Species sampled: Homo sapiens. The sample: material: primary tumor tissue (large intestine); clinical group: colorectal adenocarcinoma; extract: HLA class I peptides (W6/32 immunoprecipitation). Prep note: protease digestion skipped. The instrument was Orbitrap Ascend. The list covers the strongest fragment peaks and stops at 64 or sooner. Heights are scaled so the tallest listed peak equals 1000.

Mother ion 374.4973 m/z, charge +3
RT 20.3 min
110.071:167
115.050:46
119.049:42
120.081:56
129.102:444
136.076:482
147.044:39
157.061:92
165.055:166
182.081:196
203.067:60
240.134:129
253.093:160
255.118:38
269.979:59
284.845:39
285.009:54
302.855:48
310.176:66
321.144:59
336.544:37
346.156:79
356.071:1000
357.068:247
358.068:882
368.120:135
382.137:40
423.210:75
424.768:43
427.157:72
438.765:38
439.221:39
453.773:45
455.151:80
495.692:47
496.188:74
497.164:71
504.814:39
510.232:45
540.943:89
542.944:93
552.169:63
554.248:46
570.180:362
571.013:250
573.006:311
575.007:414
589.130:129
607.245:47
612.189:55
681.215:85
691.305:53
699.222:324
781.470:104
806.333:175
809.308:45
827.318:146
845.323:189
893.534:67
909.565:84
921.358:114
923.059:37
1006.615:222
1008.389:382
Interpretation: LSDDHDEKY
Assignment confidence: 99%
Not ruled out: nothing close
PTMs: none; Elemental formula: C47H68N12O20; Mass error: +2.5 ppm; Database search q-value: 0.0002; Residues whose order the peaks leave open: none
Assignments: y1+ 182.081, y2+ 310.176, y3+ 439.221, y4+ 554.248, y5+ 691.305, y5++ 346.156, y6+ 806.333, y7+ 921.358, y8+ 1008.389, y8-H2O++ 495.692, y8-NH3++ 496.188, int DDH 368.120, int HDE 382.137, int SDDH 455.151, int DHDE 497.164, int HDEK 510.232, imm. H 110.071, imm. Y 136.076